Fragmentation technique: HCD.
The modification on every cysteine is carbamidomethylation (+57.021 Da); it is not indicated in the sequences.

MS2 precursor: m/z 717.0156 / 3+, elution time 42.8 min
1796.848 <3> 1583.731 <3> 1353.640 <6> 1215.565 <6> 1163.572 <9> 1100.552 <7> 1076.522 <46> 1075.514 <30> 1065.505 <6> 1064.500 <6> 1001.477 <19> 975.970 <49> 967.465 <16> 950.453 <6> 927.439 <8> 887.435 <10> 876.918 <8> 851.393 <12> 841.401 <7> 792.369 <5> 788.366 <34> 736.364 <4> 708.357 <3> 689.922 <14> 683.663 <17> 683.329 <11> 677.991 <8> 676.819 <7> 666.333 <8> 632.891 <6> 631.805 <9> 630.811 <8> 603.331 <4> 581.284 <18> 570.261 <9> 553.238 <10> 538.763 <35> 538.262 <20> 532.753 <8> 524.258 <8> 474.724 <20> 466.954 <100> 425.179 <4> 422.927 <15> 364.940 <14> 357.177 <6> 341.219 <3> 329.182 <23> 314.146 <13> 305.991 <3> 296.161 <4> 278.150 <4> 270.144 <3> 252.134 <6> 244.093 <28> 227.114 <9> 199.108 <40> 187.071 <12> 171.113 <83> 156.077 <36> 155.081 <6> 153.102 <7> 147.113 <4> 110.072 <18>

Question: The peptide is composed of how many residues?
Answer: 20 amino acid residues.

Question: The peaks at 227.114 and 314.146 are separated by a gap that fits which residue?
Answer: gap=87.032; residue=serine (S); residue mass=87.032

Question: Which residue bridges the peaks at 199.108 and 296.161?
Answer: Subtraction gives 97.053, which matches the residue mass of proline (P) (97.053).

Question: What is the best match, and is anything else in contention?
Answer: TPPTAVTEHDVNVAFQQSAH, probability 99%

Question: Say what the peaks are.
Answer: [(156.077, "y(1) +H"), (227.114, "y(2) +A"), (314.146, "y(3) +S"), (570.261, "y(5) +QQ"), (788.366, "y(7) +AF"), (887.435, "y(8) +V"), (1001.477, "y(9) +N"), (1100.552, "y(10) +V"), (1215.565, "y(11) +D"), (676.819, "y(12)(2+) +H"), (841.401, "y(15)(2+) +VTE"), (876.918, "y(16)(2+) +A"), (927.439, "y(17)(2+) +T"), (975.970, "y(18)(2+) +P"), (683.329, "y(19)(3+) +P"), (199.108, "b(2) +TP"), (296.161, "b(3) +P"), (631.805, "b(12)(2+)"), (425.179, "y(4)-NH3"), (553.238, "y(5)-NH3"), (967.465, "y(18)-NH3(2+)"), (278.150, "b(3)-H2O"), (171.113, "a(2)"), (252.134, "internal-PTA-H2O"), (270.144, "internal-PTA"), (110.072, "Imm-H"), (683.663, "y(19)(3+) iso1")]